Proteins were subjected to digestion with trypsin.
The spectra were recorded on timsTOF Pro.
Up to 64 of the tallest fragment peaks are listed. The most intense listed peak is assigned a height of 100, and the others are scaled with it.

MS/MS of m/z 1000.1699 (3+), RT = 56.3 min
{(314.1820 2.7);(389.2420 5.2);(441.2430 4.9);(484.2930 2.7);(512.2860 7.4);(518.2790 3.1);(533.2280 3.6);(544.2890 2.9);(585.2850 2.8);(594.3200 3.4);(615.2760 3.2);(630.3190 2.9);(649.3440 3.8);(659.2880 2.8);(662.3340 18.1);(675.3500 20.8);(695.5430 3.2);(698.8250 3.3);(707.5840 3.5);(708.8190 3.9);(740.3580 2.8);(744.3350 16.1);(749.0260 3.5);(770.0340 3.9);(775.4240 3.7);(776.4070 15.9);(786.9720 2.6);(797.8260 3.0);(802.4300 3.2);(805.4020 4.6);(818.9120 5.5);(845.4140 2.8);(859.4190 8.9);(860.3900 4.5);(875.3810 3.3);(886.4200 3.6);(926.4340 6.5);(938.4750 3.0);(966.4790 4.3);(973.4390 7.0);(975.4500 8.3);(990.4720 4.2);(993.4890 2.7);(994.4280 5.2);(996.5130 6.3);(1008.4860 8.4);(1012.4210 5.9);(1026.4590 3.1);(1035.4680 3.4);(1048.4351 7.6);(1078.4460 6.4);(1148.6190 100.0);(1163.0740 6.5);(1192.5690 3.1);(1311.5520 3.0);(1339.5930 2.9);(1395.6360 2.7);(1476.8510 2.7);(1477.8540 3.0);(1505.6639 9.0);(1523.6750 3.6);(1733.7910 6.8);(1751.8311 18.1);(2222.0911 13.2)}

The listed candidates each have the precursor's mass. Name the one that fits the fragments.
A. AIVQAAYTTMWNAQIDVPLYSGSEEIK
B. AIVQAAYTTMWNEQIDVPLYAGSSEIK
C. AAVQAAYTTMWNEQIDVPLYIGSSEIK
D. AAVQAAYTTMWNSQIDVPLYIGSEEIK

Option D.

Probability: 0.99
What each peak is: y3 389.2420, y4 518.2790, y6 662.3340, y7 775.4240, y8 938.4750, y10 1148.6190, y14(2+) 802.4300, b5 441.2430, b6 512.2860, b7 675.3500, b8 776.4070, b10 1008.4860, b13 1395.6360, b14 1523.6750, b16 1751.8311, b9-H2O 859.4190, b10-H2O 990.4720, b14-H2O 1505.6639, b16-H2O 1733.7910